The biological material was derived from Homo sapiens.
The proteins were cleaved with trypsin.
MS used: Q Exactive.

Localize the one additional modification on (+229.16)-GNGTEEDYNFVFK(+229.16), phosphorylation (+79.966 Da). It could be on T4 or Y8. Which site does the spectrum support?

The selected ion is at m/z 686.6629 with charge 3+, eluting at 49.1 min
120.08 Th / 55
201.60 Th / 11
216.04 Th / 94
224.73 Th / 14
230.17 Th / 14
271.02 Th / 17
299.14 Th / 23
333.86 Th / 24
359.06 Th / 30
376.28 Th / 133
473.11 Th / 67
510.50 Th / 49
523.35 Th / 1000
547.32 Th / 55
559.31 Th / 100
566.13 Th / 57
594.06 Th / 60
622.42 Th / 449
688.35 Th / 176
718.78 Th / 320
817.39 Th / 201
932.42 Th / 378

Y8 is the modified position, so the peptide reads (+229.16)-GNGTEEDY(+79.97)NFVFK(+229.16). Putting the modification on Y8 matches b_5 at 688.35, b_6 at 817.39 and b_7 at 932.42; putting it on T4 does not.

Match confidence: secure, 99%
Fragment annotation: 120.08 imm. F | 216.04 imm. Y(ph) | 230.17 whole tag | 359.06 internal DY(+79.97) | 376.28 y_1 | 473.11 internal DY(+79.97)N | 523.35 y_2 | 559.31 b_4 | 622.42 y_3 | 688.35 b_5 | 817.39 b_6 | 932.42 b_7